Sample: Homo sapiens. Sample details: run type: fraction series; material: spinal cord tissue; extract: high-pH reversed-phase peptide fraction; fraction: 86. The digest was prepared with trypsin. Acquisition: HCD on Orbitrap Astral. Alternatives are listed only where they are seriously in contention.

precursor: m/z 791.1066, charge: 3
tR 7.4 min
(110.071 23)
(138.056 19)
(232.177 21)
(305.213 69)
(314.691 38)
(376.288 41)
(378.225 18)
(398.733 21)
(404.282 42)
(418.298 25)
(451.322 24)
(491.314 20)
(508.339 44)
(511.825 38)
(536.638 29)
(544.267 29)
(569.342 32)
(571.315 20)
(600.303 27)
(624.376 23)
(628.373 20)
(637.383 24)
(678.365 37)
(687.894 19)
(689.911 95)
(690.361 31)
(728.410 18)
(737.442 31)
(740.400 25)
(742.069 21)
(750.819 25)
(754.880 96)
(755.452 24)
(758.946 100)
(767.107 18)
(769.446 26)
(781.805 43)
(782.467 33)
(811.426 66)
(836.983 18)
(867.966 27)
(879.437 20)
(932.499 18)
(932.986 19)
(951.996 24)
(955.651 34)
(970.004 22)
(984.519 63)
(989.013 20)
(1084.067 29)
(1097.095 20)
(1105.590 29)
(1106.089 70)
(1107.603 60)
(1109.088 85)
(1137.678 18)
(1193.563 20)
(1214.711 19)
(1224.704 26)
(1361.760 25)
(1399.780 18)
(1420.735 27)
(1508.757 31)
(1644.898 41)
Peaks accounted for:
- 110.07: H immonium
- 305.21: whole tag
- 314.69: b3++
- 376.29: a1
- 398.73: b5-H2O++
- 404.28: b1
- 451.32: y1
- 491.31: b2
- 508.34: y2
- 628.37: b3
- 637.38: y3
- 754.88: b13++
- 811.43: b14++
- 867.97: b15++
- 932.50: b16++
- 952.00: b17-H2O++
- 984.52: y17++
- 1214.71: y8
- 1399.78: y11
- 1508.76: b13
- 1644.90: y14
Peptide: [TMTpro]-VSHVSTGGGASLELLEGK[TMTpro] with a sodium ion in place of a proton (+21.982 Da); the site is not settled 0.90